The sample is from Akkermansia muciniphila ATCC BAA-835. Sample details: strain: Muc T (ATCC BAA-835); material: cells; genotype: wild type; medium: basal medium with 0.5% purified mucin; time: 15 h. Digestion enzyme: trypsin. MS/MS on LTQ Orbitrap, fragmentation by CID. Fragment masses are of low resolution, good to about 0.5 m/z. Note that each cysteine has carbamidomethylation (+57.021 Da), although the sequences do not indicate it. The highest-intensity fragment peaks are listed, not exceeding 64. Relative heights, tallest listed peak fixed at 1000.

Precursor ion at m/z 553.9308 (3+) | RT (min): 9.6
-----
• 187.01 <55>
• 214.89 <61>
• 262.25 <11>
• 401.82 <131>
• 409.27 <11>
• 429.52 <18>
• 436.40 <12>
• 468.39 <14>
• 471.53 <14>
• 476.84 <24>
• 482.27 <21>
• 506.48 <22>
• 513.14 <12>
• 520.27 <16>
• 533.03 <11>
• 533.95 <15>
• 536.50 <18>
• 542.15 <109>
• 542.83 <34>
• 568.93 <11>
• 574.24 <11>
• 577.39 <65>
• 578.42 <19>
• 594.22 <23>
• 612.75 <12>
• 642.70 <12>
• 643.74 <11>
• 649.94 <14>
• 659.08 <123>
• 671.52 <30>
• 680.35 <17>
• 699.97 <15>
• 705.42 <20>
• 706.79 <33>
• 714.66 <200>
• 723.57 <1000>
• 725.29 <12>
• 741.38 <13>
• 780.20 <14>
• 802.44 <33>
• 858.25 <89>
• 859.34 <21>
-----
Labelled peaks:
mz,ion
401.82,y7^2
506.48,y4
542.15,b9^2
577.39,y5
578.42,y5+i
594.22,y10^2
659.08,y11^2
705.42,y6
714.66,y12-H2O^2
723.57,y12^2
802.44,y7
858.25,b7
859.34,b7+i
Best candidate: TLEEKQEPQADESR - 99%
Modifications: none
Formula: C67H110N20O29
Calculated mass: 1658.7748 Da
Precursor mass error: -2.5 ppm
Backbone bonds with an ion: 7 of 13
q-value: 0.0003
From protein: Enterotoxin (Amuc_0216, B2UMB0)
Neutral mass: 1658.771 Da
Residues the ladder does not order: T1-L2, K5-E7, D11-R14